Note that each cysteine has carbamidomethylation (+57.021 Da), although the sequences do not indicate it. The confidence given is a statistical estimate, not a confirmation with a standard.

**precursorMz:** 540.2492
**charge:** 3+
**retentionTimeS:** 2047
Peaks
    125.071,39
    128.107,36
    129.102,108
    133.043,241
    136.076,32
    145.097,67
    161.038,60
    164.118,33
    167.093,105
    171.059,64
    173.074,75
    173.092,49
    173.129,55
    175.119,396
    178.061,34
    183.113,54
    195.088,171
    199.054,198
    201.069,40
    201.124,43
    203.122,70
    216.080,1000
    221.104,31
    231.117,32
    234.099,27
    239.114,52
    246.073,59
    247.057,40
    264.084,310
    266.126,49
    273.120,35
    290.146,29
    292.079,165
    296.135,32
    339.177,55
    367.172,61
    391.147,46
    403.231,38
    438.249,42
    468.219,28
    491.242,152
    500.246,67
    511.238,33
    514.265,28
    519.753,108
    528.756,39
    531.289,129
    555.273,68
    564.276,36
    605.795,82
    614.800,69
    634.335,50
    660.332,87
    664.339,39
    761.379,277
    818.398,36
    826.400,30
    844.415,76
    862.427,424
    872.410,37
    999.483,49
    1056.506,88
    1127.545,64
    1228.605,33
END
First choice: CMVTAGHTTEQLDR [0.99]
PTMs: only the fixed ones; Elemental formula: C64H107N21O24S2; Cleavages seen: 12 of 13; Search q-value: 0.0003; Source protein: 8-amino-7-oxononanoate synthase (TDE_2194, Q73KM3); Organism: Treponema denticola; Precursor neutral mass: 1617.726 Da
Peak labels:
mz,ion
175.119,y1
290.146,y2
403.231,y3
531.289,y4
660.332,y5
761.379,y6
862.427,y7
999.483,y8
500.246,y8(2+)
1056.506,y9
528.756,y9(2+)
1127.545,y10
564.276,y10(2+)
614.800,y11(2+)
664.339,y12(2+)
292.079,b2
391.147,b3
273.120,y2-17
514.265,y4-17
844.415,y7-18
491.242,y8-18(2+)
519.753,y9-18(2+)
555.273,y10-18(2+)
605.795,y11-18(2+)
133.043,a1
264.084,a2
145.097,internal TA-28
167.093,internal GH-28
173.092,internal TA
173.129,internal VT-28
183.113,internal VT-18
195.088,internal GH
201.124,internal VT
203.122,internal MV-28
221.104,internal HT-18
231.117,internal MV
239.114,internal HT
266.126,internal AGH
296.135,internal GHT
367.172,internal TAGH

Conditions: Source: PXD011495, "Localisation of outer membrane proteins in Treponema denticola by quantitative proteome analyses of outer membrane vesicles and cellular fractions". In terms of species, the sample is from Treponema denticola ATCC 35405. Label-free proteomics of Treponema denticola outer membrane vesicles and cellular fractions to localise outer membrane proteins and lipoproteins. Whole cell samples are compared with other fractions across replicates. The protease here was trypsin. MS2 spectra: HCD, acquired on Q Exactive.